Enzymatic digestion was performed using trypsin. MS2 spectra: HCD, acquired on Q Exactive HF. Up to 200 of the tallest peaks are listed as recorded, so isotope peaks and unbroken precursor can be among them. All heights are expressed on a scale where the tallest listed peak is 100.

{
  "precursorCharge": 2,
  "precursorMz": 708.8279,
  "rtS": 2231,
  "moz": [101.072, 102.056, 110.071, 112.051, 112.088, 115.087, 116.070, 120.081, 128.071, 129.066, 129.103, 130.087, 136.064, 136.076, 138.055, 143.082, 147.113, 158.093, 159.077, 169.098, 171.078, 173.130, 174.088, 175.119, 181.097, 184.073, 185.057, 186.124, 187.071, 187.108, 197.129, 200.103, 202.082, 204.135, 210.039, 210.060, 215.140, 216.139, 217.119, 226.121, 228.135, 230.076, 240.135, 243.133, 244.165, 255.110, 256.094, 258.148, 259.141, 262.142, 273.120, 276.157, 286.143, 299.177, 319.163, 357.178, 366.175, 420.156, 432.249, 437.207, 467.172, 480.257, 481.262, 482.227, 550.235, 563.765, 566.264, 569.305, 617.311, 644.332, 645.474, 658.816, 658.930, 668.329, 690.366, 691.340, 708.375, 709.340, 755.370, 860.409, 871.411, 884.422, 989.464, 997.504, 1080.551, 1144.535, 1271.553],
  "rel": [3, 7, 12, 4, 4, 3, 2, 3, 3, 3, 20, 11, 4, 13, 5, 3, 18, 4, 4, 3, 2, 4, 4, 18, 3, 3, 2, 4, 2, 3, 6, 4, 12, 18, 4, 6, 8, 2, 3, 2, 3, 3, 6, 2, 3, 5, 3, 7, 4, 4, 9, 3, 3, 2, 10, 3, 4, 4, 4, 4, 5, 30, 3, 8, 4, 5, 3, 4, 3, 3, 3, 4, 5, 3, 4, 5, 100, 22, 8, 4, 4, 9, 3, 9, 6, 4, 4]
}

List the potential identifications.
NSAM(+15.99)LEGEHLDGK 99%

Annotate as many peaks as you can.
y1+ (147.113) | y2+ (204.135) | y3+ (319.163) | y4+ (432.249) | y5+ (569.305) | y7+ (755.370) | y8+ (884.422) | y9+ (997.504) | y10+ (1144.535) | b2+ (202.082) | b3+ (273.120) | b4+ (420.156) | y1-H2O+ (129.103) | y1-NH3+ (130.087) | y2-H2O+ (186.124) | y2-NH3+ (187.108) | y10-H2O++ (563.765) | b2-H2O+ (184.073) | b2-NH3+ (185.057) | b3-H2O+ (255.110) | b3-NH3+ (256.094) | a2+ (174.088) | immonium E (102.056) | immonium H (110.071)

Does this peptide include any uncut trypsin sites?
No site was missed.

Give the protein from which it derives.
Glucosidase II subunit alpha (aagr-3, Q20239, Caenorhabditis elegans), residues 848 to 860.

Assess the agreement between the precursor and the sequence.
Theoretical m/z 708.8248; mass error +4.3 ppm.

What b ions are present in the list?
b2, b3 and b4.